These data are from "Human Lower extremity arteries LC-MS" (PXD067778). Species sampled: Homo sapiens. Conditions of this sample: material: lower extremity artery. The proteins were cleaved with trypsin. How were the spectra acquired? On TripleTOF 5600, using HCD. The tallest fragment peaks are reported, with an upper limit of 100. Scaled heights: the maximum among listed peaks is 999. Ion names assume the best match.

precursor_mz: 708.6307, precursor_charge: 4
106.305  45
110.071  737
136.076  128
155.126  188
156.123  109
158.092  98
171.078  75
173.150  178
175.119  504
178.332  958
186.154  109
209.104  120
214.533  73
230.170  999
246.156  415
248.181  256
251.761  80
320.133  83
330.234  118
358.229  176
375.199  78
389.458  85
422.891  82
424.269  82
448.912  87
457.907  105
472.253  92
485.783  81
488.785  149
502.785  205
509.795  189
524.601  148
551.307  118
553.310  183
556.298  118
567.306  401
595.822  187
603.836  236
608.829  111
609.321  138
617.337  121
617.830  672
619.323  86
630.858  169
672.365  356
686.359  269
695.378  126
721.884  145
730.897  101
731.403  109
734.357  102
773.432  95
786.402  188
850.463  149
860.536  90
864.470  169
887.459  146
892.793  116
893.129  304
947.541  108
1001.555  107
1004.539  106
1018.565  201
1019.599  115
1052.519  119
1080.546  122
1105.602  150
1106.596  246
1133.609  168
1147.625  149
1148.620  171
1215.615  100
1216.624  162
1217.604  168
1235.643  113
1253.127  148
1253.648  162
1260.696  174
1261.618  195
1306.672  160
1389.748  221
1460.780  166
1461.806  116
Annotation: 175.119 y1 +R, 246.156 y2 +A, 375.199 y3 +E, 947.541 y6 +SQK(+229.16), 1018.565 y7 +A, 509.795 y7^2, 1147.625 y8 +E, 1260.696 y9 +L, 630.858 y9^2, 1389.748 y10 +E, 695.378 y10^2, 1460.780 y11 +A, 730.897 y11^2, 619.323 y17^4, 358.229 b1 +(+229.16)-Q, 502.785 b4^2 +K(+229.16)C(+57.02)E, 1133.609 b5 +E, 567.306 b5^2, 617.830 b6^2 +T, 686.359 b7^2 +H, 457.907 b7^3, 721.884 b8^2 +A, 786.402 b9^2 +E, 524.601 b9^3, 158.092 y1-NH3, 1001.555 y7-NH3, 1216.624 b6-H2O, 1217.604 b6-NH3, 608.829 b6-H2O^2, 609.321 b6-NH3^2, 330.234 a1, 1105.602 a5, 209.104 int. HA, 110.071 imm(H), 230.170 intact tag, 731.403 y11^2 13C, 1148.620 y8 13C
Rank 1: (+229.16)-QK(+229.16)C(+57.02)EETHAELEASQK(+229.16)EAR - 99%
Mods: a TMT 6/10/11-plex tag on the N-terminus, a TMT 6/10/11-plex tag on K2, carbamidomethylation on C3 and a TMT 6/10/11-plex tag on K15; Elemental formula: C110[13C]12H202N31[15N]3O40S; Share of listed intensity explained: 54%; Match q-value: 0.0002; Taxon: Homo sapiens; Precursor neutral mass: 2830.494 Da